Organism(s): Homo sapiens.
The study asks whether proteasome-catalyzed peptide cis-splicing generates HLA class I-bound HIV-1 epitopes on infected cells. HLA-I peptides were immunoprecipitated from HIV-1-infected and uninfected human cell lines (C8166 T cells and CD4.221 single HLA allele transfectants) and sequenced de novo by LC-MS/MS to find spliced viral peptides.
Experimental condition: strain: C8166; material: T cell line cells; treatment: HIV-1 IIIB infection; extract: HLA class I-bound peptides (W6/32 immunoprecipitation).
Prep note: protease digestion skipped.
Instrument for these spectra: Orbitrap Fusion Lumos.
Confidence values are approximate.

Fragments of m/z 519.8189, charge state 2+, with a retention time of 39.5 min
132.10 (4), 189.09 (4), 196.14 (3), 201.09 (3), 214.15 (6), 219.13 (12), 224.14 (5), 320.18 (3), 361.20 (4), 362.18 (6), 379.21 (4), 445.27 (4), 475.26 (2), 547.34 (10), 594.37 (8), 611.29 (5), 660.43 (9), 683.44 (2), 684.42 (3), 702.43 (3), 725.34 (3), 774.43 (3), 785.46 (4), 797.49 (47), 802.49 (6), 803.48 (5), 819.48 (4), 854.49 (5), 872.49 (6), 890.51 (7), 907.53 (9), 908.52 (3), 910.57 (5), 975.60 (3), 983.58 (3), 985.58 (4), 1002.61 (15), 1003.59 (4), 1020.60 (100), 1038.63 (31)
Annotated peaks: y1 = 132.10, int. TS = 189.09, a2 = 214.15, y2 = 219.13, b2-H2O = 224.14, y3 = 320.18, b3-H2O = 361.20, b3-NH3 = 362.18, b3 = 379.21, b8-H2O++ = 445.27, b4-NH3 = 475.26, y5 = 547.34, y6 = 660.43, b6-NH3 = 702.43, y7 = 797.49, b7-H2O = 802.49, b7-NH3 = 803.48, b8-NH3 = 890.51, b8 = 907.53, y8 = 910.57, prec = 1038.63
Likeliest peptide: QLHIKVTSL
Assignment confidence: almost certain
Competing matches: none close
Chemical formula: C47H83N13O13; Calculated mass: 1037.6233 Da; Matched intensity: 51%; Cleavages seen: 7 of 8; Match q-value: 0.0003; Neutral mass: 1037.623 Da